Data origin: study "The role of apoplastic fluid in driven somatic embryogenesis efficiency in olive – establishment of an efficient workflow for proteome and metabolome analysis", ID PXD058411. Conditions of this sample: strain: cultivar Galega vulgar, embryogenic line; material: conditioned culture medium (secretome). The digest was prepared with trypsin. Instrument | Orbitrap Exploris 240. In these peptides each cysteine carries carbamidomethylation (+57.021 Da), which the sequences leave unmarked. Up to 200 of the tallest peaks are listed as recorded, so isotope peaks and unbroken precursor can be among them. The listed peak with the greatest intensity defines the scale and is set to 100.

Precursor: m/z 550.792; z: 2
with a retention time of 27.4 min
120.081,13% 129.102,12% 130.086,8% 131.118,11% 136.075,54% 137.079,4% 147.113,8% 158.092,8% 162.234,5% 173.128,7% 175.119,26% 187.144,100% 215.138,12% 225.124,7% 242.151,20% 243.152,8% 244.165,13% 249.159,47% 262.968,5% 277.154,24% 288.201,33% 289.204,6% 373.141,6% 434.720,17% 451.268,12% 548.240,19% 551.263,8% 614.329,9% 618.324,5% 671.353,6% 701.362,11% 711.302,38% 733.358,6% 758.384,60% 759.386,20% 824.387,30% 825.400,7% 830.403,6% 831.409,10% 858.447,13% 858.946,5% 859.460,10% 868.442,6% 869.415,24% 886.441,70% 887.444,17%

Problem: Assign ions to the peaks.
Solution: 175.119 = y1 | 288.201 = y2 | 451.268 = y3 | 614.329 = y4 | 701.362 = y5 | 758.384 = y6 | 886.441 = y7 | 215.138 = b2 | 158.092 = y1-NH3 | 869.415 = y7-NH3 | 434.720 = y7-H2O^2+ | 187.144 = a2 | 242.151 = LQ internal | 249.159 = YI-CO internal | 277.154 = YI internal | 136.075 = Y immonium | 137.079 = Y immonium M+1 | 243.152 = LQ internal M+1 | 289.204 = y2 M+1 | 759.386 = y6 M+1 | 887.444 = y7 M+1

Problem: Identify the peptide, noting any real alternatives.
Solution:
  TLQGSYYIR (0.99)

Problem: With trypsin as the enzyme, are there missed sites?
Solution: There are none.